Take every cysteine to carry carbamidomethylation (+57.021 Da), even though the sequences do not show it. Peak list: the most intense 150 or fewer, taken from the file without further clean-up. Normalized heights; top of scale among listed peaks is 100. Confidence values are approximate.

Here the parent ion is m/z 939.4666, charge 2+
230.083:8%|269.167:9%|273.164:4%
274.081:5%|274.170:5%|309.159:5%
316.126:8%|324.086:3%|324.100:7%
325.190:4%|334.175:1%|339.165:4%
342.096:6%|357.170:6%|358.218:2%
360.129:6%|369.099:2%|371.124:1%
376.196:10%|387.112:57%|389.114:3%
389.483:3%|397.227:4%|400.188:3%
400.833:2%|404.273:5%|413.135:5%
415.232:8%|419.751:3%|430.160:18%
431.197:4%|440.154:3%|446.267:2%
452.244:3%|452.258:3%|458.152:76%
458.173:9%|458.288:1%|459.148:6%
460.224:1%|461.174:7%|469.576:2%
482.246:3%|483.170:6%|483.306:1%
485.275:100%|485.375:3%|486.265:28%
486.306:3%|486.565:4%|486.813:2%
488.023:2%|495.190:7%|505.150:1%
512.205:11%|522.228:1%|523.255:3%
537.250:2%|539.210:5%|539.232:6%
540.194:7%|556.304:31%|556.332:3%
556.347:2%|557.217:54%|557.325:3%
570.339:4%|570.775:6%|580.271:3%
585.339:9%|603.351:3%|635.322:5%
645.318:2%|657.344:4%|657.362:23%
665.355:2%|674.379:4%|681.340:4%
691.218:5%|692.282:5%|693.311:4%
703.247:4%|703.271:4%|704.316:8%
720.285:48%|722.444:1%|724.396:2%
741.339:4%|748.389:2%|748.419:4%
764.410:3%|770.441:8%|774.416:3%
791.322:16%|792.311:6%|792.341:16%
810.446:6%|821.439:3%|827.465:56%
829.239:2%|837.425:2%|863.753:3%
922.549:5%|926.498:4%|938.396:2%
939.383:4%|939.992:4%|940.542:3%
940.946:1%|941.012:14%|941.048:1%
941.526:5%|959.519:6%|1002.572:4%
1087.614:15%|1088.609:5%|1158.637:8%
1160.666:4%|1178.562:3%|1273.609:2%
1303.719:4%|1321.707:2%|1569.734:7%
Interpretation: [Formyl]-EDNAVYAFLGLTAPPGSK
Certainty: very likely, 90%
Modifications: formylation on the N-terminus
Explained intensity: 56%
Bond coverage: 10 of 17
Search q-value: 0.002
Order not fixed by the main ion series: E1-N3, F8-L9, P14-K18
Ions assigned: 485.28 = y5, 556.30 = y6, 657.36 = y7, 770.44 = y8, 827.47 = y9, 1087.61 = y11, 1158.64 = y12, 1321.71 = y13, 387.11 = b3, 458.15 = b4, 557.22 = b5, 720.29 = b6, 791.32 = b7, 810.45 = y9-NH3, 922.55 = y10-H2O, 1303.72 = y13-H2O, 369.10 = b3-H2O, 539.21 = b5-H2O, 540.19 = b5-NH3, 703.25 = b6-NH3, 1569.73 = b15-H2O, 430.16 = a4, 334.18 = internal AVY, 339.17 = internal PPGS, 1088.61 = y11+i

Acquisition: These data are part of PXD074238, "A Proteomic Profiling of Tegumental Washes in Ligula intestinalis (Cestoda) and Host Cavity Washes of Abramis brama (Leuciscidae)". Experimental condition: extract: PBS wash with protease inhibitors. Proteolytic enzyme: trypsin. Which instrument? timsTOF Pro.